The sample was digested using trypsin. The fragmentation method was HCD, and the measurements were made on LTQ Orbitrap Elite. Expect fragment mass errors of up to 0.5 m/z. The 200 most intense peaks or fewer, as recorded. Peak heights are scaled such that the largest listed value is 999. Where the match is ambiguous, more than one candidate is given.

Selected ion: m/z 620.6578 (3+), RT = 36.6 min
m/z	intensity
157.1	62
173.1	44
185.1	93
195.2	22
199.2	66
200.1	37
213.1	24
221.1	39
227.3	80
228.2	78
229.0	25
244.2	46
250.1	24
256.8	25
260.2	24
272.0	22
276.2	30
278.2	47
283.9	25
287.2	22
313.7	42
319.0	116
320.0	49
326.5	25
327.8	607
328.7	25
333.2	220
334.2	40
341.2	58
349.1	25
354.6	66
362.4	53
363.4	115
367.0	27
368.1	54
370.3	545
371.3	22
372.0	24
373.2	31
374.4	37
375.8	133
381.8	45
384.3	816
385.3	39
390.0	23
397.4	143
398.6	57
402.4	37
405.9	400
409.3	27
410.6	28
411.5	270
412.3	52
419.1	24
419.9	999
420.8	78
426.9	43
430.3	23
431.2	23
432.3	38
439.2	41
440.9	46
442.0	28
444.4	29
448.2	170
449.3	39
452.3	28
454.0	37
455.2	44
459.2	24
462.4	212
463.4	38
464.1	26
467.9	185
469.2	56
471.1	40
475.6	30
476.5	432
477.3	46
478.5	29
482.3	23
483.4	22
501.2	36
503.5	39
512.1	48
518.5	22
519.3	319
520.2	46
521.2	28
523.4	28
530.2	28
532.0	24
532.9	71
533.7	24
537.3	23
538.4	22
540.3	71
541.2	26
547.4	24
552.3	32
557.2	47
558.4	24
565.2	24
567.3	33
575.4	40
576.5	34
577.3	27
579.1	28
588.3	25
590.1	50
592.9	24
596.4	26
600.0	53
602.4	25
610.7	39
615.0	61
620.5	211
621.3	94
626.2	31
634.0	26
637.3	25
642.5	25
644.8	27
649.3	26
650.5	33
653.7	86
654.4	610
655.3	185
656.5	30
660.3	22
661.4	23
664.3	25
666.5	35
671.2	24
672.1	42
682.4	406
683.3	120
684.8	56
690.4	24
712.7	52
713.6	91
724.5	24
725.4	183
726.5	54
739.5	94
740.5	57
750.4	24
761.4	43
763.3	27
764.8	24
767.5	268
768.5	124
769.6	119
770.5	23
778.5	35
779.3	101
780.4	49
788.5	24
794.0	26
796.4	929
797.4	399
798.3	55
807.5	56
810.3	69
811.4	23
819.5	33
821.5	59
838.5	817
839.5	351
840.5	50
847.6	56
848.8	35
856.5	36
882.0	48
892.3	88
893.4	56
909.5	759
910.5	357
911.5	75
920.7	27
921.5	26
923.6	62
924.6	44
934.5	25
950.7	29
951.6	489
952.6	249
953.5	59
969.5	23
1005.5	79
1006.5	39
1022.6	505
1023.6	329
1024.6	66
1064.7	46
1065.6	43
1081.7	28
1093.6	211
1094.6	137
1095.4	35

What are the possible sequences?
PNRTANIALLNYADGEK - 0.99

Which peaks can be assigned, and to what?
419.9 [b8^2] | 796.4 [y7] | 838.5 [b8] | 384.3 [b7^2] | 909.5 [y8] | 654.4 [b6] | 327.8 [b6^2] | 1022.6 [y9] | 951.6 [b9] | 476.5 [b9^2] | 682.4 [y6] | 797.4 [y7 M+1] | 910.5 [y8 M+1] | 839.5 [b8 M+1] | 1023.6 [y9 M+1] | 519.3 [y5] | 767.5 [b7] | 952.6 [b9 M+1] | 333.2 [y3] | 1093.6 [y10] | 655.3 [b6 M+1] | 448.2 [y4] | 1094.6 [y10 M+1] | 768.5 [b7 M+1] | 683.3 [y6 M+1] | 779.3 [y7-NH3] | 739.5 [a7] | 540.3 [b5] | 780.4 [y7-NH3 M+1] | 520.2 [y5 M+1] | 1064.7 [b10] | 449.3 [y4 M+1] | 276.2 [y2] | 541.2 [b5 M+1]

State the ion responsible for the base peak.
The m/z 419.9 peak is b8^2, meaning the first 8 residues (PNRTANIA), charge 2+.

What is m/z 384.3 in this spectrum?
The ion b7^2 gives the peak at m/z 384.3; it corresponds to the first 7 residues (PNRTANI), charge 2+.

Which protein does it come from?
Large ribosomal subunit protein uL2 (rplB, B8I7Y2, Ruminiclostridium cellulolyticum), residues 85 to 101.